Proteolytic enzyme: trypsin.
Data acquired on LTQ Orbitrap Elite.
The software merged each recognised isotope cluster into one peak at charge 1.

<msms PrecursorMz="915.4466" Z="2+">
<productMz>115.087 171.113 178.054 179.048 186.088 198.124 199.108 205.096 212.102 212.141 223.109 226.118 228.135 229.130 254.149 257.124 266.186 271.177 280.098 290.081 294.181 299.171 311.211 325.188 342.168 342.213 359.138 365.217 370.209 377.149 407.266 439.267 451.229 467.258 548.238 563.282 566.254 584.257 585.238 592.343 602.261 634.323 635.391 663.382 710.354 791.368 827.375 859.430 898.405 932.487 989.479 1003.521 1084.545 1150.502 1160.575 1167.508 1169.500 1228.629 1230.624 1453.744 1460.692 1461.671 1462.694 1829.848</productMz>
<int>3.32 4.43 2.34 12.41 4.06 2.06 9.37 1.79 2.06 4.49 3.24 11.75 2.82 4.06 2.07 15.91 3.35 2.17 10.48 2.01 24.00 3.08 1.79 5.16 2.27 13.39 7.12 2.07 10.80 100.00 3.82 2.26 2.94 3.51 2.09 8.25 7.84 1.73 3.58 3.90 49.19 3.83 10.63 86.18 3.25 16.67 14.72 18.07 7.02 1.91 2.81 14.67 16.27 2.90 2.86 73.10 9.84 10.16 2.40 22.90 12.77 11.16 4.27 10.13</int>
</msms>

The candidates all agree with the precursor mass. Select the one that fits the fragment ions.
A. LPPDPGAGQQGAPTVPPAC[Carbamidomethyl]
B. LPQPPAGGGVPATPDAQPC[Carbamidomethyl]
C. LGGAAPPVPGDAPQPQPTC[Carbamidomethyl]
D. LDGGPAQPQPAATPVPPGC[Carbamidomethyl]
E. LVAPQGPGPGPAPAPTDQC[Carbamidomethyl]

The answer is C. Number of matched b and y ions: 1 for A, 1 for B, 18 for C, 1 for D and 3 for E.

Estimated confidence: 99%
Interpreted peaks: 179.05 [y_1]; 280.10 [y_2]; 377.15 [y_3]; 602.26 [y_5]; 827.38 [y_7]; 898.41 [y_8]; 1167.51 [y_11]; 1460.69 [y_14]; 171.11 [b_2]; 228.14 [b_3]; 299.17 [b_4]; 370.21 [b_5]; 467.26 [b_6]; 663.38 [b_8]; 932.49 [b_11]; 1003.52 [b_12]; 1228.63 [b_14]; 1453.74 [b_16]; 359.14 [y_3-H2O]; 584.26 [y_5-H2O]; 585.24 [y_5-NH3]; 271.18 [a_4]; 342.21 [a_5]; 439.27 [a_6]; 635.39 [a_8]; 186.09 [int GGA]; 198.12 [int PQ-CO]; 199.11 [int PT]; 226.12 [int PQ]; 254.15 [int VPG]; 257.12 [int GGAA]; 294.18 [int PPV]; 365.22 [int APPV]; 451.23 [int PQPQ]; 563.28 [int PPVPGD]; 566.25 [int PGDAPQ]